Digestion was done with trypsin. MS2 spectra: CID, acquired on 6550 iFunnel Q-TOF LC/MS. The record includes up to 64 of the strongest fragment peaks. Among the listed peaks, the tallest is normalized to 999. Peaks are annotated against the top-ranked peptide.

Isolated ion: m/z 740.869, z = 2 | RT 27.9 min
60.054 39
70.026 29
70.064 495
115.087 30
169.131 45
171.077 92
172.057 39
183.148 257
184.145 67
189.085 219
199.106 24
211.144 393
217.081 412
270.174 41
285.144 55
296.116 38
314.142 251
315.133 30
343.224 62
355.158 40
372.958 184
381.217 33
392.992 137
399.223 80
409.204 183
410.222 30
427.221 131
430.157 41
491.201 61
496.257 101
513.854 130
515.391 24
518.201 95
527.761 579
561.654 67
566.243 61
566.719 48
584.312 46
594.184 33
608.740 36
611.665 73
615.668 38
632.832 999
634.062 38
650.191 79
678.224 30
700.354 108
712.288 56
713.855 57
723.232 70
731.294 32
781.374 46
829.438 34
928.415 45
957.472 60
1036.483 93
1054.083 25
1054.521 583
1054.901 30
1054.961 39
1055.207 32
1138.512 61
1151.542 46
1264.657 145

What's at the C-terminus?
Lysine, K.

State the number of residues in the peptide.
Length: 13 residues.

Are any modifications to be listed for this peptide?
No modifications to list.

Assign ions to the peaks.
| m/z | ion |
|---|---|
| 70.064 | immonium P |
| 183.148 | int PI-CO |
| 189.085 | a2 |
| 211.144 | int PI |
| 217.081 | b2 |
| 399.223 | a4 |
| 409.204 | b4-H2O |
| 427.221 | b4 |
| 527.761 | y9 2+ |
| 584.312 | y10 2+ |
| 632.832 | y11 2+ |
| 700.354 | y6 |
| 712.288 | int PEQNNE |
| 781.374 | b7 |
| 957.472 | y8 |
| 1054.521 | y9 |
| 1138.512 | b10 |
| 1264.657 | y11 |

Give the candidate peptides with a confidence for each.
SEPIPEQNNEPVK, probability 99%